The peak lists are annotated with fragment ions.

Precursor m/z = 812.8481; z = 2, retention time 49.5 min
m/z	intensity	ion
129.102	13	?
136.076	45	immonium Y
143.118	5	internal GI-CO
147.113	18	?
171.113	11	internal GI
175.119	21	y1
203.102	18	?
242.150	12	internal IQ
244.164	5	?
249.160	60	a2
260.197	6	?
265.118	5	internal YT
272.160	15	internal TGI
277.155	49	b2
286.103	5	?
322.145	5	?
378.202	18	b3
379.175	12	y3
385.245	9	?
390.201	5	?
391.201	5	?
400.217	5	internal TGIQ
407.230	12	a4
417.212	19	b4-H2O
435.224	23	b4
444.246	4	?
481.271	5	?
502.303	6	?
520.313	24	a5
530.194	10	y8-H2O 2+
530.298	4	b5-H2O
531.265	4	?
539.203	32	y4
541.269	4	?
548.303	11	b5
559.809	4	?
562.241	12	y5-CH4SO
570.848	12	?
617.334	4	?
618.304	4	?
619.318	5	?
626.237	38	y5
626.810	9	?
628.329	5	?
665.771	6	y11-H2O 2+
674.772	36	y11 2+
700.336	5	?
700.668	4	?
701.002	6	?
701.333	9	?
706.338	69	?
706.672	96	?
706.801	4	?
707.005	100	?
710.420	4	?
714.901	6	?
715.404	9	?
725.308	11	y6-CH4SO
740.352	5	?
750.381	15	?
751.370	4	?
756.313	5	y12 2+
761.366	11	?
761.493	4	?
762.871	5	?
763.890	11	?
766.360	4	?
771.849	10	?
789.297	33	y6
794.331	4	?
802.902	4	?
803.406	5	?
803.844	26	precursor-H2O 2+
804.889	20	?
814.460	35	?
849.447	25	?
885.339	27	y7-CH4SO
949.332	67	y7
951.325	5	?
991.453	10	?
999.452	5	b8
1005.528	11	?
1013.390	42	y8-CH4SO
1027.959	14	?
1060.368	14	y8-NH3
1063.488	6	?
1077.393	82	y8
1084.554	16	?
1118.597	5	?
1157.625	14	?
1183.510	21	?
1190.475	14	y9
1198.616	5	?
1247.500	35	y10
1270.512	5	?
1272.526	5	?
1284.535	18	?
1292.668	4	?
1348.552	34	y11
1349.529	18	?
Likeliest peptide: LYTGIQC(cam)YSC(cam)GM(ox)R
Match probability: 99%
Lower-ranked matches: none close
Error: -1.7 ppm; Matched intensity: 53%; Protein match: Pre-mRNA cleavage complex 2 protein Pcf11 (PCF11, O94913); Residues: 1337-1349; Organism: Homo sapiens; Observed mass: 1623.682 Da

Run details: The biological source of the sample is Homo sapiens. The sample: strain: U2OS; treatment: untreated; time: 0 h; extract: His10-SUMO-2 conjugate purification (denaturing). Protein cleavage by trypsin. Precursor fragmentation: HCD.